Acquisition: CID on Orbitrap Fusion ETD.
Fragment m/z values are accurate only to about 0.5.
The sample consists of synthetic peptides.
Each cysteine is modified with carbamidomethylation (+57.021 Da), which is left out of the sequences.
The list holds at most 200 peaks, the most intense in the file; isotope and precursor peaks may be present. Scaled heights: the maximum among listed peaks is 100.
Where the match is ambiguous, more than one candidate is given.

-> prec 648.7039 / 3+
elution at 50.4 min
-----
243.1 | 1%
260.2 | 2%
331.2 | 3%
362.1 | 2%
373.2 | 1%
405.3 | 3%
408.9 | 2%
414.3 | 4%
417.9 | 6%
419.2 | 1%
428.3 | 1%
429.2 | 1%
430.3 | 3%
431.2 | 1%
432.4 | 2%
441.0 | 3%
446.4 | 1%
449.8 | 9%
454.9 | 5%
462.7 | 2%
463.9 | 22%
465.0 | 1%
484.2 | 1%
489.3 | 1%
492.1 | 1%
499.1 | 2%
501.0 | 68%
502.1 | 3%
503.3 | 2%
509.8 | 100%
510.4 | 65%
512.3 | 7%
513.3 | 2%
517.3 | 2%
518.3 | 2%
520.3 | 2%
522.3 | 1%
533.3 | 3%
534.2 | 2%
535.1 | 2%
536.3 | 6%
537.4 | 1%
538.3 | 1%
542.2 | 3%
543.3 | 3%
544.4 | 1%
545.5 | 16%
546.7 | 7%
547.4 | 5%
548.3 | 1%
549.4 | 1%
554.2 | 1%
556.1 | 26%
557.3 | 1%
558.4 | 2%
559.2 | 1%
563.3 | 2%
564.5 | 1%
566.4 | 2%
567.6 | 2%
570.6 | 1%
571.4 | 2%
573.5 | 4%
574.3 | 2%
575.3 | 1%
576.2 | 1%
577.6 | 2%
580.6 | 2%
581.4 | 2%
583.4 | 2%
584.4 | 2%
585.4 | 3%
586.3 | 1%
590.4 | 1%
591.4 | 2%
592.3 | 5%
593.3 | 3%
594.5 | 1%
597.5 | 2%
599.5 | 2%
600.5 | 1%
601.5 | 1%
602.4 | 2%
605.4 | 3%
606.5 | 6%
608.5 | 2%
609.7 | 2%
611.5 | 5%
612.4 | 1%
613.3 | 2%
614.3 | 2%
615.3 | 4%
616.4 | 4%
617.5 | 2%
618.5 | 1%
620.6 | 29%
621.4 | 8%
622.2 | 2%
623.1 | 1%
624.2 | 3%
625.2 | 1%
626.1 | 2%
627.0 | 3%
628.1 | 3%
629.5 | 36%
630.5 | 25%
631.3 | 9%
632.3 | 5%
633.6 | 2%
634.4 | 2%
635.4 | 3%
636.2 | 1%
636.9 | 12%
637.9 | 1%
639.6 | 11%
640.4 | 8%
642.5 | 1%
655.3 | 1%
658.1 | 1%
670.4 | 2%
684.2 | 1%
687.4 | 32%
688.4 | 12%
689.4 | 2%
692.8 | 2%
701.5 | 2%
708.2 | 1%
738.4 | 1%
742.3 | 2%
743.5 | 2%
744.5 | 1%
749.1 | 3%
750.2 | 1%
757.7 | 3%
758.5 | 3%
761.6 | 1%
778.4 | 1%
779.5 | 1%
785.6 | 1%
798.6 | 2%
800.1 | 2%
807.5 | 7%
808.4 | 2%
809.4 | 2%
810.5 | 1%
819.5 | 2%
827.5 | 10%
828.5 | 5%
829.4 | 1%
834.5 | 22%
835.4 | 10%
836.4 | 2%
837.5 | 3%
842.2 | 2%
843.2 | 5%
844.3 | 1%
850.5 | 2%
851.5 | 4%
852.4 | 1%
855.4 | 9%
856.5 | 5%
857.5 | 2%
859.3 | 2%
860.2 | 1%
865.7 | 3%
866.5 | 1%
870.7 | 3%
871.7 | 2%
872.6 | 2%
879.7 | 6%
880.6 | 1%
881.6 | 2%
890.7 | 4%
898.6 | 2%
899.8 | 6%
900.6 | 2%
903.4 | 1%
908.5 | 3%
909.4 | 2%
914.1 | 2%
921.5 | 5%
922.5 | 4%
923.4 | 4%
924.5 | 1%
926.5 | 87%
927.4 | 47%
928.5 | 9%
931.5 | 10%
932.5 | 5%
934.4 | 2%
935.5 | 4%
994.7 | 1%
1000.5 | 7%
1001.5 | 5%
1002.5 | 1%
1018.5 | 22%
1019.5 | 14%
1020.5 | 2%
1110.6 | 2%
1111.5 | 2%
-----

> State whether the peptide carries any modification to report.
None.

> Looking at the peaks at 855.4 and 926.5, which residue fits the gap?
The peaks are 71.1 apart, matching alanine (A) with residue mass 71.0.

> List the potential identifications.
VSFAHLSLAPSFGSLVALK (confidence 0.99)

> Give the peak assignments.
| m/z | ion |
|---|---|
| 331.2 | y3 |
| 430.3 | y4 |
| 463.9 | b9^2+ |
| 501.0 | y10-H2O^2+ |
| 509.8 | y10^2+ |
| 542.2 | b5 |
| 543.3 | y5 |
| 544.4 | y5 13C |
| 545.5 | y11^2+ |
| 556.1 | b11^2+ |
| 620.6 | b12-H2O^2+ |
| 629.5 | b12^2+ |
| 670.4 | y7-NH3 |
| 687.4 | y7 |
| 688.4 | y7 13C |
| 827.5 | a8 |
| 834.5 | y8 |
| 835.4 | y8 13C |
| 855.4 | b8 |
| 856.5 | b8 13C |
| 921.5 | y9 |
| 926.5 | b9 |
| 927.4 | b9 13C |
| 1018.5 | y10 |
| 1019.5 | y10 13C |

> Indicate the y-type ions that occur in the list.
y3, y4, y5, y7, y8, y9, y10 and y11.